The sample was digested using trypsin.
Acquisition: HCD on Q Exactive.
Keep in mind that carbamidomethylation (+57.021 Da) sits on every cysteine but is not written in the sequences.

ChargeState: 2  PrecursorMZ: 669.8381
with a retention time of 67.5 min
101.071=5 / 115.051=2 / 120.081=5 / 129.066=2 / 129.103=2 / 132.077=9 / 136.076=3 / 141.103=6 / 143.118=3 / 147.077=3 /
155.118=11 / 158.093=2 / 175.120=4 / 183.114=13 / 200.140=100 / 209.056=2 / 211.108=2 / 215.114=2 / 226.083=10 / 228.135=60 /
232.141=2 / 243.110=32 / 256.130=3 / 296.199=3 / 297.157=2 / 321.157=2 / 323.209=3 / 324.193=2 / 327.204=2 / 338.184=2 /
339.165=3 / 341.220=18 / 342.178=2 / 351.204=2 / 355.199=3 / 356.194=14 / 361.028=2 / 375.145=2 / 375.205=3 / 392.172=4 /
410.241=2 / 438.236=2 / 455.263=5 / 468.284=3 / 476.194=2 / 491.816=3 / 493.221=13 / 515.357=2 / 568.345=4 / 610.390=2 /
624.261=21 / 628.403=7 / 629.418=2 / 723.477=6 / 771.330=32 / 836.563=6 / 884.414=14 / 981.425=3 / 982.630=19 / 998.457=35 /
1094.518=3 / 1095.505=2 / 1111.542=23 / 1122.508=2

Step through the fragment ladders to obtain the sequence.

The precursor, m/z 669.8381 with charge state 2+, has neutral mass 1337.662 Da.

y ladder from the C-terminus, baseline water + proton = 19.018:
y1 175.120: +156.102 = R
y2 232.141: +57.021 = G
y3 392.172: +160.031 = C(+57.02)
y4 493.221: +101.049 = T
y5 624.261: +131.040 = M
y6 771.330: +147.069 = F
y7 884.414: +113.084 = L/I
y8 998.457: +114.043 = N
y9 1111.542: +113.085 = L/I
Going from the last y ion to the whole peptide (MH+): 227.13 = a gap, perhaps A + R, or L/I + N, or Q + V

b ions, from the N-terminus, starting at a proton (1.007):
b2 228.135: +227.128 = a gap, perhaps A + R, or L/I + N, or Q + V
b3 341.220: +113.085 = L/I
b4 455.263: +114.043 = N
b5 568.345: +113.082 = L/I

Combined: [227.128 Da]LNLFMTCGR. These steps give only the mass of each gap. L stands for leucine or isoleucine, which have the same mass.

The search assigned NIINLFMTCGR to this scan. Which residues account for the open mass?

NI weighs 227.127, for the gap of 227.128.
Calculated mass 1337.658 Da; observed 1337.662 Da.

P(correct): 99%
Peak annotations: Imm-F (120.08), y1-NH3 (158.09), y1 (175.12), a2 (200.14), b2-NH3 (211.11), y2-NH3 (215.11), b2 (228.14), y2 (232.14), b3-H2O (323.21), b3-NH3 (324.19), b3 (341.22), y3-NH3 (375.15), internal NLF (375.21), y3 (392.17), b4-NH3 (438.24), b4 (455.26), y4-NH3 (476.19), y4 (493.22), b5 (568.35), y5 (624.26), y6 (771.33), y7 (884.41), y8-NH3 (981.43), y8 (998.46), y9-NH3 (1094.52), y9 (1111.54)